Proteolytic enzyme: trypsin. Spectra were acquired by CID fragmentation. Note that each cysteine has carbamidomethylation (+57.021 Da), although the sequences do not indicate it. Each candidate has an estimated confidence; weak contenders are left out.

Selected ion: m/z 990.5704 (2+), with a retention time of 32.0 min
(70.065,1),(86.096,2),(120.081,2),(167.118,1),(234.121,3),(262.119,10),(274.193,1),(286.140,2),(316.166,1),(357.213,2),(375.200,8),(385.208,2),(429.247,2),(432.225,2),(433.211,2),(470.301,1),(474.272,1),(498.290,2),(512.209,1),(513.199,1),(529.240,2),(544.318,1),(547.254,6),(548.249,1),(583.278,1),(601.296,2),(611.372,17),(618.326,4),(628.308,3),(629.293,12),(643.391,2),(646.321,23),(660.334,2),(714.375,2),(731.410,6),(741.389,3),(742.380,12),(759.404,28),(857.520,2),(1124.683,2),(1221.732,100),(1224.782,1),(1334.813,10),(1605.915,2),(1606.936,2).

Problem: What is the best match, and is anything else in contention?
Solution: NFLGDVIPPGITIVAQAVR
Est. probability: 0.99

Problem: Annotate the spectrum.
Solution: 1221.732 y12 | 759.404 b7 | 646.321 b6 | 611.372 y12²⁺ | 629.293 b6-NH3 | 742.380 b7-NH3 | 1334.813 y13 | 262.119 b2 | 375.200 b3 | 547.254 b5 | 731.410 a7 | 618.326 a6 | 741.389 b7-H2O | 628.308 b6-H2O | 234.121 a2 | 86.096 imm L/I | 643.391 y6 | 857.520 y8 | 529.240 b5-H2O | 1124.683 y11 | 432.225 b4 | 385.208 int LGDV | 433.211 int FLGD | 1605.915 y16 | 120.081 imm F | 286.140 int LGD | 70.065 imm P | 544.318 y5